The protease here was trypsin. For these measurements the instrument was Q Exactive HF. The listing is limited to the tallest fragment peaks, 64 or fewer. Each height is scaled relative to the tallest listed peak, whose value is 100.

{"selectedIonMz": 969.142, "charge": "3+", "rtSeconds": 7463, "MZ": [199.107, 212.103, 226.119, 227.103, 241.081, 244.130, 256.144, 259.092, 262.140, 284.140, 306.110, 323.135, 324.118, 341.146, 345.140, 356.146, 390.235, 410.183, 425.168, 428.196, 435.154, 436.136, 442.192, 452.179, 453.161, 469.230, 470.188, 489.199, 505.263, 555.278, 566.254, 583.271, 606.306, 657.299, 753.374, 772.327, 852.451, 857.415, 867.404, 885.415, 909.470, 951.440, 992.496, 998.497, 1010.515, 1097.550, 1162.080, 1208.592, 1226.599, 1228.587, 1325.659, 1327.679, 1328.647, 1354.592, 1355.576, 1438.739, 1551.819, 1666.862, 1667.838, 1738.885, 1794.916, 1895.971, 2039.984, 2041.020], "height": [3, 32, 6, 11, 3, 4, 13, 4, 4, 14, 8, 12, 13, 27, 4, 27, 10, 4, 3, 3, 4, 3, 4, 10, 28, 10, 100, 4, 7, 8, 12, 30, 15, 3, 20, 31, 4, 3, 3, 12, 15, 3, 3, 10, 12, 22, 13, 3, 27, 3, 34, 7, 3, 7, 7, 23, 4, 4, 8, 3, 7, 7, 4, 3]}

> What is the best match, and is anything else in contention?
NPEEIPWGSTGADIIVESTGVFTDKDK (confidence 0.99)

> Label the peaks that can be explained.
internal PE-CO at 199.107; b2 at 212.103; internal PE at 227.103; internal EE-H2O at 241.081; y2-H2O at 244.130; internal PW-CO at 256.144; internal EE at 259.092; y2 at 262.140; internal PW at 284.140; b3-H2O at 323.135; b3-NH3 at 324.118; b3 at 341.146; internal TGAD at 345.140; internal PEE at 356.146; y3 at 390.235; internal PWGS at 428.196; a4 at 442.192; b4-H2O at 452.179; b4-NH3 at 453.161; internal PEEI at 469.230; b4 at 470.188; y4 at 505.263; a5 at 555.278; b5-NH3 at 566.254; b5 at 583.271; y5 at 606.306; y6 at 753.374; y7 at 852.451; y8 at 909.470; y9-H2O at 992.496; y9 at 1010.515; y10 at 1097.550; y22++ at 1162.080; y11-H2O at 1208.592; y11 at 1226.599; y12 at 1325.659; b13 at 1354.592; y13 at 1438.739; y14 at 1551.819; y15 at 1666.862; y17 at 1794.916; y18 at 1895.971

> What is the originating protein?
Glyceraldehyde-3-phosphate dehydrogenase (LOC100781161, I1JXG9), residues 83 to 109; it is shared, with other genes numbering 3.

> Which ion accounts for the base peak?
m/z 470.188 is due to b4, that is, the first 4 residues (NPEE), charge 1+.

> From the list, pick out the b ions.
b2, b3, b4, b5 and b13.

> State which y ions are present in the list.
y2, y3, y4, y5, y6, y7, y8, y9, y10, y11, y12, y13, y14, y15, y17, y18 and y22.